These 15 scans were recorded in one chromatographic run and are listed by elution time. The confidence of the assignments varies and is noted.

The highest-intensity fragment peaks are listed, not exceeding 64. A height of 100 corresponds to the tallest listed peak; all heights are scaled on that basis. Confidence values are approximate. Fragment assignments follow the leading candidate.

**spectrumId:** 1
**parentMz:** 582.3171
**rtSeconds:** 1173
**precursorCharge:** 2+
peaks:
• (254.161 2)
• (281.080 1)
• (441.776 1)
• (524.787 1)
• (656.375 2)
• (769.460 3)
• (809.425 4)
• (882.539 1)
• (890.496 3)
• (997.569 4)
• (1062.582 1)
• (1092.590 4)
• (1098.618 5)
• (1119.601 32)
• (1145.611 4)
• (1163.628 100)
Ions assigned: 809.425 y_8; 890.496 b_8; 1062.582 y_10; 1163.628 precursor
Assignment: TPRQPPRGPSA (prob. 90%)
Order taken from the database: P2-R3, Q4-G8, P9-A11
Further peaks fit a co-eluting peptide: RPHHKILDM[Oxidation], charge 2, m/z 581.81; its peaks: 254.161 b_2; 281.080 y_2; 656.375 b_5; 769.460 b_6; 882.539 b_7; 997.569 b_8

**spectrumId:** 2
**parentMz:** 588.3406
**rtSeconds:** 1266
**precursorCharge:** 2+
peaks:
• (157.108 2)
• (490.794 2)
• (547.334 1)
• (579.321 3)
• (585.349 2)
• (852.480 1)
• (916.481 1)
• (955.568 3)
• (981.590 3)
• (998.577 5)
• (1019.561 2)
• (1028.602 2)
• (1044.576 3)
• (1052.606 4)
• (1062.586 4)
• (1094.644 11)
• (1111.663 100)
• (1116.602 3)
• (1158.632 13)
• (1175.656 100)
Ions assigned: 852.480 b_7-CH4SO; 916.481 b_7; 955.568 y_8-CH4SO; 1019.561 y_8; 1044.576 b_8
Assignment: RPYPVM[Oxidation]RKI (prob. 90%)
Order taken from the database: P2-R7

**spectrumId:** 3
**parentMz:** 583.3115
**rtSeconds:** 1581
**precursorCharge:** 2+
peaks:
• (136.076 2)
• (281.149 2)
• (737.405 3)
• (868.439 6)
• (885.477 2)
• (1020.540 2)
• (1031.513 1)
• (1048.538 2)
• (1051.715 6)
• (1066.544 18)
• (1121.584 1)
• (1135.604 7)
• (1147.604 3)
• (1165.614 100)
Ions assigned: 136.076 immonium Y; 281.149 y_2; 737.405 b_7-NH3; 868.439 b_8-NH3; 885.477 b_8; 1020.540 a_9; 1031.513 b_9-NH3; 1048.538 b_9; 1165.614 precursor
Assignment: SPRRGTVMYV (prob. 60%) or something unlisted (prob. 40%)

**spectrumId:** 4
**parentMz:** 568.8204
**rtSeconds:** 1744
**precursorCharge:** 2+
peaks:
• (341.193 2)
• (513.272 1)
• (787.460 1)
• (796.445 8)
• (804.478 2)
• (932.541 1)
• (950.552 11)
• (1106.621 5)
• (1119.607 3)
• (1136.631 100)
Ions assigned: 341.193 b_3; 787.460 b_7-NH3; 796.445 y_6; 804.478 b_7; 932.541 b_8; 1136.631 precursor
Assignment: SPRPPIRQW (prob. 90%)
Order taken from the database: S1-R3, P4-R7

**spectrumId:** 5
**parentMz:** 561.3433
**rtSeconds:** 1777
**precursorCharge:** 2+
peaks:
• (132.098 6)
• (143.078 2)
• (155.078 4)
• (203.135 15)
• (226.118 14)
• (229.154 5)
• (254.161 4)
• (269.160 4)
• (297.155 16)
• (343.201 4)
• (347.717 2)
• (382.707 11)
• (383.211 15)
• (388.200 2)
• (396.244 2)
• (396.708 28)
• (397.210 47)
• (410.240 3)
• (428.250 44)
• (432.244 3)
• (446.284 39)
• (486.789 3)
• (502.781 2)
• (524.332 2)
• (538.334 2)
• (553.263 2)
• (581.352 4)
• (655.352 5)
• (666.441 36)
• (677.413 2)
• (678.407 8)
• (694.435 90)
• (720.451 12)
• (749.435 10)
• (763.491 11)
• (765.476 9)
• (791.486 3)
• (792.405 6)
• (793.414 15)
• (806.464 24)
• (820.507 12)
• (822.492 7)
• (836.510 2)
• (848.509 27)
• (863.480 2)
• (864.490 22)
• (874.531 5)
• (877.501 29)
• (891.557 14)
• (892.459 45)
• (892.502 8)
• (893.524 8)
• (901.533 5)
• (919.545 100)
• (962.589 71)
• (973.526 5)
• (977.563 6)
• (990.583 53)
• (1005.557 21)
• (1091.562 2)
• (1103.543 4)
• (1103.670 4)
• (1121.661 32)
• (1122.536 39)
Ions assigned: 203.135 y_2; 226.118 internal-PGA; 254.161 b_2; 297.155 internal-PGAA; 347.717 b_7++; 396.244 b_8++; 428.250 y_5; 486.789 b_11-H2O++; 524.332 b_5; 538.334 internal-PKAAGL; 581.352 b_6; 666.441 a_7; 677.413 b_7-NH3; 694.435 b_7; 763.491 a_8; 791.486 b_8; 848.509 b_9; 891.557 a_10; 901.533 b_10-H2O; 919.545 b_10; 962.589 a_11; 990.583 b_11
Assignment: RPKAAGLPGAAL (prob. 99%)
Order taken from the database: R1-P2, K3-A5

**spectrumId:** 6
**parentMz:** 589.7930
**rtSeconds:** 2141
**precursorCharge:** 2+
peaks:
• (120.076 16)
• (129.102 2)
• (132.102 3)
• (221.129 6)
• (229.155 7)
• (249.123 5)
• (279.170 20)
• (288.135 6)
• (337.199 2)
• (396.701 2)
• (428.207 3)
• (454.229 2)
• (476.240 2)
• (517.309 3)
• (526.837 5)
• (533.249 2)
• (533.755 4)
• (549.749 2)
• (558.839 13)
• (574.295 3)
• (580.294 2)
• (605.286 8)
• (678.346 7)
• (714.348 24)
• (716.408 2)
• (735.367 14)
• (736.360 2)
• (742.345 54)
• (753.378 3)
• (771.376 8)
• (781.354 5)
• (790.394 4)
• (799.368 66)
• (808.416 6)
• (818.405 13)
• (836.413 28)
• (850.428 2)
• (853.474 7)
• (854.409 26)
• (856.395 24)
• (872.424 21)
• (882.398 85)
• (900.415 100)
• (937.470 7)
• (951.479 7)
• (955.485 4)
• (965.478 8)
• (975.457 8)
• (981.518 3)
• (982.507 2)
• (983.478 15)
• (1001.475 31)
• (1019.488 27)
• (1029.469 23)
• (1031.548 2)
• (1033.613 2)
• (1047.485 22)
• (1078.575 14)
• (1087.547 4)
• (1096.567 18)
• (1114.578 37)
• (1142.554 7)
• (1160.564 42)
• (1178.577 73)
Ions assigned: 132.102 y_1; 221.129 internal-TF-CO; 249.123 internal-TF; 279.170 y_2; 337.199 b_3-CH4SO; 574.295 y_5; 605.286 b_5; 678.346 b_6-CH4SO; 714.348 a_6; 735.367 b_7-CH4SO; 742.345 b_6; 771.376 a_7; 781.354 b_7-H2O; 799.368 b_7; 836.413 b_8-CH4SO; 872.424 a_8; 882.398 b_8-H2O; 900.415 b_8; 983.478 b_9-CH4SO; 1019.488 a_9; 1029.469 b_9-H2O; 1031.548 y_9; 1047.485 b_9; 1178.577 precursor
Assignment: M[Oxidation]PRFGHGTFL (prob. 99%)
Order taken from the database: P2-G5

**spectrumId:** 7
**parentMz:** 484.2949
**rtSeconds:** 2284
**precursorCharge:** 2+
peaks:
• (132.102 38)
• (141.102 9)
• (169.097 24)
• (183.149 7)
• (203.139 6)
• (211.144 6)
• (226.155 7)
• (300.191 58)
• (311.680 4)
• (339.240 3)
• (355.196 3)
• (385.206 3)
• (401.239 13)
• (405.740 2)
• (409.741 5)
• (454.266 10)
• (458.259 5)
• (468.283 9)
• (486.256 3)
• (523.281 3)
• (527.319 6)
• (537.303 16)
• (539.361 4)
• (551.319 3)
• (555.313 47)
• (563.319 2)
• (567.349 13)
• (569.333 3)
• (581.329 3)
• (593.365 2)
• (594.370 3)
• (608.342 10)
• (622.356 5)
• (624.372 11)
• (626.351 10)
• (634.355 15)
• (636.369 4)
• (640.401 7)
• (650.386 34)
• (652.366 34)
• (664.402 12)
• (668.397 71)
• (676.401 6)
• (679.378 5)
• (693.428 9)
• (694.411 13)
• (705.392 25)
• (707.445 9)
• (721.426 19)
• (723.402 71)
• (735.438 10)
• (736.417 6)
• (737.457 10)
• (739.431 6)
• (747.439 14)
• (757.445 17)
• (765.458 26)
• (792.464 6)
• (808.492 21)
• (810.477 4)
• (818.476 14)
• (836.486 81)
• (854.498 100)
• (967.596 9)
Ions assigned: 132.102 y_1; 141.102 internal-PA-CO; 169.097 internal-PA; 183.149 a_2; 203.139 y_2; 211.144 b_2; 226.155 internal-PK; 300.191 y_3; 339.240 b_3; 355.196 internal-PKE; 401.239 y_4; 409.741 b_8-H2O++; 454.266 internal-PKEV; 458.259 internal-KEVT; 468.283 b_4; 555.313 internal-PKEVT; 567.349 b_5; 640.401 a_6; 650.386 b_6-H2O; 652.366 internal-PKEVTP; 668.397 b_6; 739.431 y_7-H2O; 747.439 b_7-H2O; 757.445 y_7; 808.492 a_8; 818.476 b_8-H2O; 836.486 b_8; 854.498 y_8
Assignment: IPKEVTPAL (prob. 99%)
Order taken from the database: none

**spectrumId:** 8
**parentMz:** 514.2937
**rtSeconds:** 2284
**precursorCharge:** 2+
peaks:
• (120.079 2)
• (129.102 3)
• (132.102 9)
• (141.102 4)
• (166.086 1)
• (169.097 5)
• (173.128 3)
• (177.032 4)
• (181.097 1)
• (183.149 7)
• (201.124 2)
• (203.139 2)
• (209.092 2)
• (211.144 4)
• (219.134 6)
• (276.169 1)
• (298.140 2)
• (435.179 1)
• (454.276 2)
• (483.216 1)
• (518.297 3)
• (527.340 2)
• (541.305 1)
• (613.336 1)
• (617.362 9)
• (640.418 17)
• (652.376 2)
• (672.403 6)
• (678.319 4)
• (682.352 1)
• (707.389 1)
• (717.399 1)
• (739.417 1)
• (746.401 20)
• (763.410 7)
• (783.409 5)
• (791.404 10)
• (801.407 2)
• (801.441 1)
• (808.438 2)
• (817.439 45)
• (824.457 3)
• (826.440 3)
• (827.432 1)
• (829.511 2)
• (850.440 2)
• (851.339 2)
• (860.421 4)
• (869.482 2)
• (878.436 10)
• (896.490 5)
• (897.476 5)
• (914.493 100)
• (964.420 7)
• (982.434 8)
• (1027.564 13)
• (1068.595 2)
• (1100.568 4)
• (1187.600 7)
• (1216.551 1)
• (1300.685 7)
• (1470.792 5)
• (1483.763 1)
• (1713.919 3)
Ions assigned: 132.102 y_1; 141.102 internal-PA-CO; 169.097 internal-PA; 183.149 a_2; 211.144 b_2; 298.140 internal-PAE; 518.297 y_4; 617.362 y_5; 682.352 internal-PAEVRE; 746.401 y_6; 817.439 y_7; 896.490 b_8; 897.476 y_8-NH3; 914.493 y_8
Assignment: LPAEVRETL (prob. 99%)
Order taken from the database: R6-T8

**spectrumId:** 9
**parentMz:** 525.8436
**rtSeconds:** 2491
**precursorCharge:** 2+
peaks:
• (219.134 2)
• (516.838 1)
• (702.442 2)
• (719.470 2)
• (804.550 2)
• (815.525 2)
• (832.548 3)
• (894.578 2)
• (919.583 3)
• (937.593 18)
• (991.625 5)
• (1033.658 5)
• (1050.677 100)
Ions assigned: 219.134 y_2; 516.838 precursor-H2O++; 702.442 b_6-NH3; 719.470 b_6; 815.525 b_7-NH3; 832.548 b_7; 894.578 y_8; 919.583 b_8; 1050.677 precursor
Assignment: RPRVPLISI (prob. 90%)
Order taken from the database: P2-L6

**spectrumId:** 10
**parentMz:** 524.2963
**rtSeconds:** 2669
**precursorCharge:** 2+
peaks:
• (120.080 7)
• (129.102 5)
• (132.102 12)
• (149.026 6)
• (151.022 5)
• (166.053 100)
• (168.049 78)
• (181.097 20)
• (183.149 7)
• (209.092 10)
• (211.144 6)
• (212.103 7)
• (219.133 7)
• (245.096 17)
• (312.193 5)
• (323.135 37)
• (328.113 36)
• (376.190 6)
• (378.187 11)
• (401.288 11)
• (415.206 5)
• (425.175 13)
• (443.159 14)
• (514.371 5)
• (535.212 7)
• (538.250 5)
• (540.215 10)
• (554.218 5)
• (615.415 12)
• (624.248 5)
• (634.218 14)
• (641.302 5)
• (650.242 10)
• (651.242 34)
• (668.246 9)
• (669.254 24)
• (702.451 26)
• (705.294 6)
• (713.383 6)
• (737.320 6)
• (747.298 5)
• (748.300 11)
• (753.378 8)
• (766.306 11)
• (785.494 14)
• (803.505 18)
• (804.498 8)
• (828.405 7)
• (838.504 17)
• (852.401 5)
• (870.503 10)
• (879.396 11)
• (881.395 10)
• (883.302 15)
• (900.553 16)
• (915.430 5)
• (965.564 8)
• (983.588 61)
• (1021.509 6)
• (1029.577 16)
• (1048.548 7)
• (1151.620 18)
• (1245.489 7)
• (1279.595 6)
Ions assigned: 132.102 y_1; 181.097 b_2-CH4SO; 245.096 b_2; 401.288 y_3; 514.371 y_4; 615.415 y_5; 702.451 y_6; 785.494 y_7-H2O; 803.505 y_7; 900.553 y_8
Assignment: M[Oxidation]PTSTILRL (prob. 90%)
Order taken from the database: L7-R8

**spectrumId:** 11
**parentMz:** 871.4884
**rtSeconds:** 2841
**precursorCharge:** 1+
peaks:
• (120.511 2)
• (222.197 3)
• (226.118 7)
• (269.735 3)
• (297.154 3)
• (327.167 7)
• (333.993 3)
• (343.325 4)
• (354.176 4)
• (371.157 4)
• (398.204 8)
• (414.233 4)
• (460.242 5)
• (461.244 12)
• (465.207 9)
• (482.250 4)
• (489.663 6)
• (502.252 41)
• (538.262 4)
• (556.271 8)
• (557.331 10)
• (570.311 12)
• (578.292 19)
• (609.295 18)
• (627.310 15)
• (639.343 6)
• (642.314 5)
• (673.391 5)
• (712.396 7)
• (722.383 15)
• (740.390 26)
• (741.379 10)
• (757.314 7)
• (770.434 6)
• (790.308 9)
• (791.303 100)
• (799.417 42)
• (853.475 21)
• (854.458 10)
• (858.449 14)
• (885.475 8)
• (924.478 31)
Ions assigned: 297.154 internal-PQA; 327.167 b_3; 354.176 internal-PQAG; 398.204 b_4; 538.262 b_6-H2O; 556.271 b_6; 609.295 b_7-H2O; 627.310 b_7; 673.391 y_7; 712.396 a_8; 722.383 b_8-H2O; 740.390 b_8; 770.434 y_8; 853.475 precursor-H2O; 854.458 precursor-NH3
Assignment: TPQAGTALL (prob. 99%)
Order taken from the database: G5-T6

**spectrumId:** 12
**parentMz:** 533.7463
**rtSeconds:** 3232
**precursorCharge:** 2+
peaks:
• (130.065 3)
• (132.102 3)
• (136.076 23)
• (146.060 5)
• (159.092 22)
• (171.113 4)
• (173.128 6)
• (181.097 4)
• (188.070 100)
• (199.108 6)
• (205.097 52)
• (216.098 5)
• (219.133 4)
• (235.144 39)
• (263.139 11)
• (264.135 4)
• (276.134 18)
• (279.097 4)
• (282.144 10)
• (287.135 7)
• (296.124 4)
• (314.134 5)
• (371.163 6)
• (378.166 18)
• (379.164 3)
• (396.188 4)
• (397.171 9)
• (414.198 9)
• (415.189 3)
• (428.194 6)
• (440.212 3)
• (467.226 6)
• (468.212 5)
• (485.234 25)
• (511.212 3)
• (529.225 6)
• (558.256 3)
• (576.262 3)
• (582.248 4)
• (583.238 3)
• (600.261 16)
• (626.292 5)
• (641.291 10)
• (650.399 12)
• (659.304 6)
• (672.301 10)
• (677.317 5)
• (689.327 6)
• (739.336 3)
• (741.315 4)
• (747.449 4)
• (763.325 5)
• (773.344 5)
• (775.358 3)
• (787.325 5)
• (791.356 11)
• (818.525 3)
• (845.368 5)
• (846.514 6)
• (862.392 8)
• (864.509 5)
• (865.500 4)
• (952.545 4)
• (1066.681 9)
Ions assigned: 136.076 immonium Y; 159.092 immonium W; 171.113 internal-PT-CO; 181.097 internal-PT-H2O; 199.108 internal-PT; 205.097 y_1; 216.098 internal-TN; 235.144 a_2; 263.139 b_2; 276.134 y_2; 279.097 internal-YD; 287.135 internal-TNA; 296.124 internal-DPT-H2O; 314.134 internal-DPT; 378.166 b_3; 414.198 internal-PTTN; 485.234 internal-PTTNA; 558.256 b_5-H2O; 576.262 b_5; 659.304 b_6-H2O; 672.301 y_6-NH3; 677.317 b_6; 689.327 y_6; 773.344 b_7-H2O; 787.325 y_7-NH3; 791.356 b_7; 845.368 b_8-NH3; 862.392 b_8
Assignment: VYDPTTNAW (prob. 99%)
Order taken from the database: V1-Y2, P4-T5

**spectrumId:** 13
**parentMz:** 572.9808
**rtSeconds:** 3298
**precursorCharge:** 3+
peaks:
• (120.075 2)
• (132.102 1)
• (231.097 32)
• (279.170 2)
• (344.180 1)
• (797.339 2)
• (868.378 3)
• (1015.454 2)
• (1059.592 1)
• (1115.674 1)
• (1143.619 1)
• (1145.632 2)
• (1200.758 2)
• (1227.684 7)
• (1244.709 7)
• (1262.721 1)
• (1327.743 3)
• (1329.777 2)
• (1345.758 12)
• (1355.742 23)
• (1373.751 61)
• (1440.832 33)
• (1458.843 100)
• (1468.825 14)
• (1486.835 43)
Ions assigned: 231.097 y_2; 344.180 y_3; 1059.592 b_8; 1227.684 b_10-H2O; 1327.743 y_11-H2O; 1345.758 y_11; 1355.742 b_11-H2O; 1373.751 b_11; 1440.832 y_12-H2O; 1458.843 y_12; 1468.825 b_12-H2O; 1486.835 b_12
Assignment: EEIVRYLRSVQLPD (prob. 90%)
Order taken from the database: V4-R8, S9-Q11, P13-D14

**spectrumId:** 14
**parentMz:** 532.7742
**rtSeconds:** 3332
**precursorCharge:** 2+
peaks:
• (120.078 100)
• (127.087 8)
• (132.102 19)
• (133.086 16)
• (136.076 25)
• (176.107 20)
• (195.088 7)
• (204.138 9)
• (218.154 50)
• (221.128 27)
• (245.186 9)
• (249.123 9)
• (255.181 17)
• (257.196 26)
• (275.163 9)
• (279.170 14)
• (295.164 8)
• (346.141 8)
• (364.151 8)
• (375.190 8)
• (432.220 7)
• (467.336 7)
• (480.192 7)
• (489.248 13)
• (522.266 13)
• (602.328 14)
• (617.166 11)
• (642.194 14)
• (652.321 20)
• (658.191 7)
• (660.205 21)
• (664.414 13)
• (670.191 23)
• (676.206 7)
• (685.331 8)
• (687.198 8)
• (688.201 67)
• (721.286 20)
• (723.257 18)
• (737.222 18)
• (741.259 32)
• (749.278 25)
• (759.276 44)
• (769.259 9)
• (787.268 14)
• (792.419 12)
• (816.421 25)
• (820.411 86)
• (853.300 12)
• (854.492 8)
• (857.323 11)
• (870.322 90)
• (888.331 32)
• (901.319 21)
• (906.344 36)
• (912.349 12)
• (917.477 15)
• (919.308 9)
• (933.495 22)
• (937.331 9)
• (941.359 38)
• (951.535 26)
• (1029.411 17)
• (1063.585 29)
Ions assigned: 132.102 y_1; 136.076 immonium Y; 221.128 a_2; 249.123 b_2; 295.164 y_2; 346.141 b_3-H2O; 364.151 b_3; 432.220 y_3; 489.248 y_4; 602.328 y_5; 816.421 y_7; 917.477 y_8
Assignment: FTDVIGHYI (prob. 90%)
Order taken from the database: none

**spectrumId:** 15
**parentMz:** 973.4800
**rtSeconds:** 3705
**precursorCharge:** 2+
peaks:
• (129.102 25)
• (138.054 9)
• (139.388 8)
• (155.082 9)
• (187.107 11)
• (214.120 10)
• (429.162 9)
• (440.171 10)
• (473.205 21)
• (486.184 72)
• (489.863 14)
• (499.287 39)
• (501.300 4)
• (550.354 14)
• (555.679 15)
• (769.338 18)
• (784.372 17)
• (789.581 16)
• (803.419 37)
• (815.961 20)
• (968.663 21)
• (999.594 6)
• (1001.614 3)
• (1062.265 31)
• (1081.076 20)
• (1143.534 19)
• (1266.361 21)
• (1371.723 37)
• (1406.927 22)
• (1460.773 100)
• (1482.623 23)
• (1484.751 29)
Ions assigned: 155.082 b_2; 187.107 internal-SV; 214.120 a_3; 429.162 internal-PSED; 486.184 b_5; 769.338 b_8; 803.419 y_8; 1143.534 b_11; 1460.773 y_14; 1484.751 b_14
Assignment: GPSEDPSVNFLKNVGESVA (prob. 90%)
Order taken from the database: G1-P2, S3-D5, P6-V8, N9-L11, K12-V14, G15-A19

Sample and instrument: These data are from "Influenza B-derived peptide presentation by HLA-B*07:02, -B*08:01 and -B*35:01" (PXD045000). Taxonomy: Homo sapiens. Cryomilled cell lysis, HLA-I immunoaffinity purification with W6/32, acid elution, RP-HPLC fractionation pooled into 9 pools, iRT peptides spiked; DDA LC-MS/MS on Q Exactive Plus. Sample conditions: strain: C1R.B*07:02; material: B-lymphoblastoid cells; genotype: transfected with HLA-B*07:02; treatment: uninfected; extract: HLA class I peptides immunopurified with W6/32 antibody; fraction: pool 5. Digestion protocol: none (no protease).